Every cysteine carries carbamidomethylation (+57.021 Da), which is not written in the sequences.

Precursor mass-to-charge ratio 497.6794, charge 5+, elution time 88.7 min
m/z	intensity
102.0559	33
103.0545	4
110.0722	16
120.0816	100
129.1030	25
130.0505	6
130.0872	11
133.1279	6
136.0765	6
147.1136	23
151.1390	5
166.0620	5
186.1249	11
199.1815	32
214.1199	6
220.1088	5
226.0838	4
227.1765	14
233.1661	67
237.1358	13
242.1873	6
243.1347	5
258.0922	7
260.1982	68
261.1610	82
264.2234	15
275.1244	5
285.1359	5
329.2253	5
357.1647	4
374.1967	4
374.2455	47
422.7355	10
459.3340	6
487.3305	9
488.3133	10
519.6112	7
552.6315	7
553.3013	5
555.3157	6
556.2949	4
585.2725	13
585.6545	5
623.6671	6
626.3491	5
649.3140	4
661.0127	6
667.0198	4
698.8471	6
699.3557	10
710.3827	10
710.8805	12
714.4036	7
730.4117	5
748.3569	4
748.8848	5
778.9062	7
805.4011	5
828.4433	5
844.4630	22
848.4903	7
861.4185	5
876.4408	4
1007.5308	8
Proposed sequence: FLLLENVVHHFKYPCVLDLK
Match probability: 99%
Alternative assignments: -
Modifications: only the fixed ones; Theoretical neutral mass: 2483.3399 Da; Error: +8.3 ppm; Matched intensity: 83%; Backbone bonds with an ion: 13 of 19; From protein: Inositol hexakisphosphate kinase 1 (IP6K1, Q92551); Residues: 207-226; Taxon: Homo sapiens; Neutral mass: 2483.361 Da; Residues the ladder does not order: F1-L2, H10-K12, P14-V16, L17-D18
Labelled peaks:
  120.0816 Imm-F
  261.1610 b2
  260.1982 y2
  233.1661 a2
  374.2455 b3
  102.0559 Imm-E
  199.1815 int(LL-28)
  129.1030 y1-18
  147.1136 y1
  844.4630 y7
  110.0722 Imm-H
  227.1765 int(LL)
  237.1358 int(VH)
  585.2725 int(PCVLD)
  710.8805 y11^2 13C
  130.0872 y1-17
  186.1249 int(NV-28)
  710.3827 y11^2
  422.7355 y7^2
  488.3133 y4
  487.3305 b4
  1007.5308 y8
  778.9062 y12^2
  552.6315 y13^3
  258.0922 int(PC)
  519.6112 y12^3
  214.1199 int(NV)
  459.3340 a4
  136.0765 Imm-Y
  242.1873 y2-18
  623.6671 y15^3
  828.4433 y13^2
  585.6545 y14^3
  275.1244 int(HH)
  285.1359 int(HF)
  243.1347 int(LE)
  730.4117 b6
  374.1967 int(VHH)

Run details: Organism of origin: Homo sapiens. Recorded for this sample: extract: whole proteome; method: triplex SILAC (light/medium/heavy), basic reversed-phase fractionation, Q Exactive; silac mix: light DMSO, medium lenalidomide 1 uM, heavy lenalidomide 10 uM; fraction: 15. The enzyme used for digestion was trypsin. Acquired with HCD fragmentation.